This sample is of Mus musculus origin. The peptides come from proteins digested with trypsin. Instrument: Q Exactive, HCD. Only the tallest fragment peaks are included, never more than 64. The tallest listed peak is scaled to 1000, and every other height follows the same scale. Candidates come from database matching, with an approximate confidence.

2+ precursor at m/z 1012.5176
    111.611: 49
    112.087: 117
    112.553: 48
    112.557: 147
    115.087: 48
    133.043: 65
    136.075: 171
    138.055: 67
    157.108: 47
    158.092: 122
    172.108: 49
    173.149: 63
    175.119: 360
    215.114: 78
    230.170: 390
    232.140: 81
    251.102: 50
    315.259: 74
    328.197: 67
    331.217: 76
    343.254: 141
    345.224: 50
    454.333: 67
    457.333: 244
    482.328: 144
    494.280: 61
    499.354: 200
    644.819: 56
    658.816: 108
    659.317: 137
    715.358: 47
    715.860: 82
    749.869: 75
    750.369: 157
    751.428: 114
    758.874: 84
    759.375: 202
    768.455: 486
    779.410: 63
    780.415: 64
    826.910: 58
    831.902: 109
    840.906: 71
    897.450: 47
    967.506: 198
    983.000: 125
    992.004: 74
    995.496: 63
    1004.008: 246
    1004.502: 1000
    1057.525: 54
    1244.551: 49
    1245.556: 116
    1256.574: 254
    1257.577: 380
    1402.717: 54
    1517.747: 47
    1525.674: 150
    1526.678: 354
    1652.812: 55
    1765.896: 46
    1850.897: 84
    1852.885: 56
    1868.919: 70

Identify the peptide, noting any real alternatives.
[+229.1629]-LRPGDC[+57.0215]EVC[+57.0215]ISYLGR
How sure: confident, 99%

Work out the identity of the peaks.
112.087 imm(R-NH3)
133.043 imm(C(cam))
136.075 imm(Y)
157.108 y1-H2O
158.092 y1-NH3
175.119 y1
215.114 y2-NH3
230.170 tag ion
232.140 y2
251.102 internal SY
315.259 a1
328.197 y3-NH3
343.254 b1
345.224 y3
482.328 b2-NH3
499.354 b2
658.816 b9++
659.317 b9++ isotope
715.358 b10++
715.860 b10++ isotope
749.869 b11-H2O++
751.428 b5-NH3
758.874 b11++
768.455 b5
967.506 y8
1004.008 parent-NH3++
1057.525 b7
1256.574 y10
1257.577 y10 isotope
1525.674 y13

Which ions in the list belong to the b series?
b1, b2, b5, b7, b9, b10 and b11.